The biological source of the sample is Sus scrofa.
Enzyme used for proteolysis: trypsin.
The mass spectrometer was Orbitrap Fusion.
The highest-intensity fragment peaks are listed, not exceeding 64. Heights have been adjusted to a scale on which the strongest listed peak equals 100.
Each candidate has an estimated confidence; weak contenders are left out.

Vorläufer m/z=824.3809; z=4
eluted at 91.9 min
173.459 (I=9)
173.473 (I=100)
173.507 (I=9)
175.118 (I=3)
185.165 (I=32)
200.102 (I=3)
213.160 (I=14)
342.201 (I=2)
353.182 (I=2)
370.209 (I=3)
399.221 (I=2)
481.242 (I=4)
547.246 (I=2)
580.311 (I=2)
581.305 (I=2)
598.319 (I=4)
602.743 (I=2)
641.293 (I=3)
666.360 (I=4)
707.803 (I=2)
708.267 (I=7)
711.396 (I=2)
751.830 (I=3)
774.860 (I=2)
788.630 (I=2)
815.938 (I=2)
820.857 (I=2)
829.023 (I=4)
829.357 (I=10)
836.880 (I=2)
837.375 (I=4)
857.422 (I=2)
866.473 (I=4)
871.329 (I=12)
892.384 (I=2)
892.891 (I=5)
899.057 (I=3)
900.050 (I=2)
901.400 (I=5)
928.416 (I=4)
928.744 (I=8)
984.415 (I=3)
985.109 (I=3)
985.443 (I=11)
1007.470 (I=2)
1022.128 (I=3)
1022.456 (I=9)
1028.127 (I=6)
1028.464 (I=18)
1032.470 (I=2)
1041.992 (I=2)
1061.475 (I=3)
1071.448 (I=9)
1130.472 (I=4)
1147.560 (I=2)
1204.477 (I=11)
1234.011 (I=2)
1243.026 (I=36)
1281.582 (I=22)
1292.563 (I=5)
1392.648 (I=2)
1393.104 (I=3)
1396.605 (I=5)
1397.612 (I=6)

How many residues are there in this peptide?
A total of 28 residues.

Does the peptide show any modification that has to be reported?
Yes. To be listed: carboxymethylation on C13 and carboxymethylation on C24.

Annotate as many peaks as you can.
175.118  y1
547.246  y4
708.267  y5
871.329  y6
984.415  y7
1071.448  y8
1281.582  y10
641.293  y10^2
1396.605  y11
1130.472  y18^2
1243.026  y20^2
829.023  y20^3
1292.563  y21^2
928.416  y23^3
985.109  y25^3
1028.127  y26^3
213.160  b2
342.201  b3
399.221  b4
711.396  b7
1007.470  b18^2
1234.011  y20-H2O^2
1147.560  b21-NH3^2
185.165  a2
200.102  AQ internal
370.209  GLAQ internal
829.357  y20^3 M+1
928.744  y23^3 M+1
1028.464  y26^3 M+1
1397.612  y11 M+1

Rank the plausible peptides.
LVEGLAQVPQGHC[Carboxymethyl]EEHLDPLSIYC[Carboxymethyl]EQDR [0.99]

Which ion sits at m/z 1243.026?
Assignment for m/z 1243.026: y20^2, i.e. the last 20 residues (PQGHCEEHLDPLSIYCEQDR), charge 2+.